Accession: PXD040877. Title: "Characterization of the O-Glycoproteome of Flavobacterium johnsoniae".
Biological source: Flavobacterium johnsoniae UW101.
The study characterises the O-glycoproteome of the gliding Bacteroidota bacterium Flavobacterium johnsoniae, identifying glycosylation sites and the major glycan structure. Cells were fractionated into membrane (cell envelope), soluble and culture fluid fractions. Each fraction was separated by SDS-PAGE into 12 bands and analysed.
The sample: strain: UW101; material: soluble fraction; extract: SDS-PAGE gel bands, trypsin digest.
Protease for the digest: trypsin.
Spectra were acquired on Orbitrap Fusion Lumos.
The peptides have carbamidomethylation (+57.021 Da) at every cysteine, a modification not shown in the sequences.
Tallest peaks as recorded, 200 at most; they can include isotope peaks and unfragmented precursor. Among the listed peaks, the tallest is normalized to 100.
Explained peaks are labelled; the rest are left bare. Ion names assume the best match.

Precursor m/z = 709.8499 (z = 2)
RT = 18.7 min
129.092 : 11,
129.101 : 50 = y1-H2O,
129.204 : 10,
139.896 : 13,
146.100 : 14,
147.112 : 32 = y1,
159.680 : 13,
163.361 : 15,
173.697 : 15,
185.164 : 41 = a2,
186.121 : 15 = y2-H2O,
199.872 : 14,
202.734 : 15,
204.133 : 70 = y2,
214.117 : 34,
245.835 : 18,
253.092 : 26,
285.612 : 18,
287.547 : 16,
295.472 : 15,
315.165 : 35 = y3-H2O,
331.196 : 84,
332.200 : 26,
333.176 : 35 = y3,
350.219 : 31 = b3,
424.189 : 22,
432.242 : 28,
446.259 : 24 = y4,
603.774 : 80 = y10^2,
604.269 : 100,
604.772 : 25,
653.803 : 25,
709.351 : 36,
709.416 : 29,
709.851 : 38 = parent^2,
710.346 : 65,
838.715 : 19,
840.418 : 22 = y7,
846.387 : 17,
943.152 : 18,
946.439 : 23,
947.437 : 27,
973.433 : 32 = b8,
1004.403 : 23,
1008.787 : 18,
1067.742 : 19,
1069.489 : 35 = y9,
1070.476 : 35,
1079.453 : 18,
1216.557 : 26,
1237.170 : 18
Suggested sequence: LVHDNHEQIEGK (confident)
Precursor error: -6.9 ppm
Explained intensity: 36%
Bonds covered: 7 of 11
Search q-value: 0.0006
Protein match: PhnA protein-like protein (Fjoh_4456, A5FBG1)
Residues: 166-177
Species: Flavobacterium johnsoniae
Measured neutral mass: 1417.685 Da
Order taken from the database: L1-V2, D4-N5, H6-Q8